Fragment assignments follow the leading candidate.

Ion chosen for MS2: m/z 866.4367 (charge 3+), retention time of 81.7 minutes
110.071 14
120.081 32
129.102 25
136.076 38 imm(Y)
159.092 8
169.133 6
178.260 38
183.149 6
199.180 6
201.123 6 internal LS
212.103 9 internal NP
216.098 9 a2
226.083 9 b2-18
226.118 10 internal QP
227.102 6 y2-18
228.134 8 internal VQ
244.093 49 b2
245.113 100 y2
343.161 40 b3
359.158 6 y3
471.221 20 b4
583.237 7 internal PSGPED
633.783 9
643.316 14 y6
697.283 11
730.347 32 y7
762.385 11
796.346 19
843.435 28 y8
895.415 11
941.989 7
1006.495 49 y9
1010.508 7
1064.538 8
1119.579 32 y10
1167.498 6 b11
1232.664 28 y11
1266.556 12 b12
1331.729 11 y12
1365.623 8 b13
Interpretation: NEVQPSGPEDNVVIIYLSRAGNPE
Conf.: 0.99
Mods: none
Calculated mass: 2596.2769 Da
Precursor mass error: +4.4 ppm
Matched intensity: 71%
Organism: Homo sapiens
Measured neutral mass: 2596.288 Da

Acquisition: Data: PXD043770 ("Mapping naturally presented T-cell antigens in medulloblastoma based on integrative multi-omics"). The sample is from Homo sapiens. Conditions of this sample: material: brain tumor tissue; clinical group: medulloblastoma; extract: HLA class II immunoprecipitation (Tü39 and L243). No protease digestion was performed before the peptides were measured. Mass spectrometer: Orbitrap Fusion Lumos. Fragmentation method: HCD.